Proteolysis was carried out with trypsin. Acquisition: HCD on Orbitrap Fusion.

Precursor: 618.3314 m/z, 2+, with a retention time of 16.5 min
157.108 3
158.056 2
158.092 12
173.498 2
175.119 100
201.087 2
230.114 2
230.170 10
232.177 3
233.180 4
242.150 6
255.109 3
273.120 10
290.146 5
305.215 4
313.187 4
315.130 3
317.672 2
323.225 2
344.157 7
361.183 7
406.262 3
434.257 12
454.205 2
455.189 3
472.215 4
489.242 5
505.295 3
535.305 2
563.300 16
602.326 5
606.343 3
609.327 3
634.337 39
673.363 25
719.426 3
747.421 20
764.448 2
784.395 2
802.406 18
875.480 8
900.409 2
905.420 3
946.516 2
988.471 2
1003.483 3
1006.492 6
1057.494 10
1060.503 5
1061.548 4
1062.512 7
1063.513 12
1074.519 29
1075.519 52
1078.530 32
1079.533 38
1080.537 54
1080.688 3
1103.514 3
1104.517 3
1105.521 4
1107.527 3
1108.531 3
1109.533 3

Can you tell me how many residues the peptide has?
Residues: 8.

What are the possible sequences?
[TMTpro]-EEALQADR
Assignment confidence: confident

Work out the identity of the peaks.
175.119 y_1 | 290.146 y_2 | 361.183 y_3 | 489.242 y_4 | 602.326 y_5 | 673.363 y_6 | 802.406 y_7 | 434.257 b_1 | 563.300 b_2 | 634.337 b_3 | 747.421 b_4 | 875.480 b_5 | 946.516 b_6 | 1061.548 b_7 | 157.108 y_1-H2O | 158.092 y_1-NH3 | 273.120 y_2-NH3 | 344.157 y_3-NH3 | 472.215 y_4-NH3 | 784.395 y_7-H2O | 406.262 a_1 | 535.305 a_2 | 606.343 a_3 | 719.426 a_4 | 609.327 parent-H2O^2 | 201.087 internal EA | 242.150 internal LQ | 313.187 internal ALQ | 315.130 internal QAD | 305.215 whole tag